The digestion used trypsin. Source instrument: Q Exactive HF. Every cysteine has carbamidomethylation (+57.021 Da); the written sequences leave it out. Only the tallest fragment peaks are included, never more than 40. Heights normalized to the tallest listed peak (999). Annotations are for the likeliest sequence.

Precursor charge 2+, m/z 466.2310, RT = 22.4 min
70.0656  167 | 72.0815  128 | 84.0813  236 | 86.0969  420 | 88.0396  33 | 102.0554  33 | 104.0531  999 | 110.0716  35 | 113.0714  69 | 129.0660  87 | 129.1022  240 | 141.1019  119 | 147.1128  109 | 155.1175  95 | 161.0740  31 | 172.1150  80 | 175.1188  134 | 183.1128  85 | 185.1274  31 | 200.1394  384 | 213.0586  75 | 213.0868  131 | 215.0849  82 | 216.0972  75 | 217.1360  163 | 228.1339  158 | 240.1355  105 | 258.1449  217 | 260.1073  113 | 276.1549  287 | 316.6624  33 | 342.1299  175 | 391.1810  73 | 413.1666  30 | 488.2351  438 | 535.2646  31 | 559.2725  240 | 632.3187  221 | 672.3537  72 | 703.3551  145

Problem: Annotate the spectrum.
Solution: y1 +K 147.1128 | y2 +E 276.1549 | y3 +D 391.1810 | y4 +P 488.2351 | y5 +A 559.2725 | y6 +I 672.3537 | b2 +AG 129.0660 | b3 +M 260.1073 | y1-H2O 129.1022 | y2-H2O 258.1449 | int. IA 185.1274 | int. PD 213.0868 | int. PDE 342.1299 | int. APDE 413.1666 | P immonium 70.0656 | K-NH3 immonium 84.0813 | L/I immonium 86.0969 | D immonium 88.0396 | E immonium 102.0554 | M immonium 104.0531

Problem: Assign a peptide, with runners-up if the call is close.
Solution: AGMIAPDEK
Conf.: 99%